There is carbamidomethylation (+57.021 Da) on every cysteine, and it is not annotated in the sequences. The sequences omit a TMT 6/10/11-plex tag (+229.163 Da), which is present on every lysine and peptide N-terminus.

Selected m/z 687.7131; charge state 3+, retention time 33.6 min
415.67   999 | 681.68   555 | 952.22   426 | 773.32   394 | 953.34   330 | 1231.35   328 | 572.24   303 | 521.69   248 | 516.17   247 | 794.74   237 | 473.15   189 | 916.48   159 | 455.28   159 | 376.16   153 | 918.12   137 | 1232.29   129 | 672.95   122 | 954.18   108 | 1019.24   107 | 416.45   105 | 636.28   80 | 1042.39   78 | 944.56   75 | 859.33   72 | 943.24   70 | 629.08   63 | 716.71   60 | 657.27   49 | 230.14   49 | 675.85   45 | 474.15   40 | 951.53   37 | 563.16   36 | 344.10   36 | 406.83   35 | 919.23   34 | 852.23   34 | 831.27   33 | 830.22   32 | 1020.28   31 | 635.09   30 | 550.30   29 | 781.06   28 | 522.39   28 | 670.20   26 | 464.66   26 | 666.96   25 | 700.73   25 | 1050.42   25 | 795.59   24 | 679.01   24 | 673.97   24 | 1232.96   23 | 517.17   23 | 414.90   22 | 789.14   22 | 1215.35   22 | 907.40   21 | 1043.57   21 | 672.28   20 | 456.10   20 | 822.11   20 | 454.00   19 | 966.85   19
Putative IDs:
- NGDICETPDKPK, probability 99%
Monoisotopic mass: 2060.1181 Da
Error: -0.3 ppm
Matched intensity: 67%
Bonds covered: 9 of 11
Neutral mass: 2060.117 Da
Peak assignments: 344.10 (b1+); 376.16 (y1+); 415.67 (y3++); 455.28 (y2-H2O+); 473.15 (y2+); 474.15 (y2+ iso1); 516.17 (b3+); 517.17 (b3+ iso1); 521.69 (y5++); 572.24 (y6++); 629.08 (b4+); 681.68 (p-H2O+++); 716.71 (y8++); 773.32 (y9++); 789.14 (b5+); 794.74 (b10++); 859.33 (y11++); 918.12 (b6+); 919.23 (b6+ iso1); 1019.24 (b7+); 1020.28 (b7+ iso1); 1042.39 (y5+); 1043.57 (y5+ iso1); 1231.35 (b9+); 1232.29 (b9+ iso1)

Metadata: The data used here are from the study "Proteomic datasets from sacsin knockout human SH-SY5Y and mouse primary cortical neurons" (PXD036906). Sample organism: Mus musculus. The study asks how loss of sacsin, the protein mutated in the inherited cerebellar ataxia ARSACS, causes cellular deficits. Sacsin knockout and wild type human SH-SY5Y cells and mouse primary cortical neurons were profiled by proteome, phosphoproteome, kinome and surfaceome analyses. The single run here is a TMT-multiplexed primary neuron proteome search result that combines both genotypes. Proteins were digested with trypsin. Fragmented by CID. Fragment masses are of low resolution, good to about 0.5 m/z.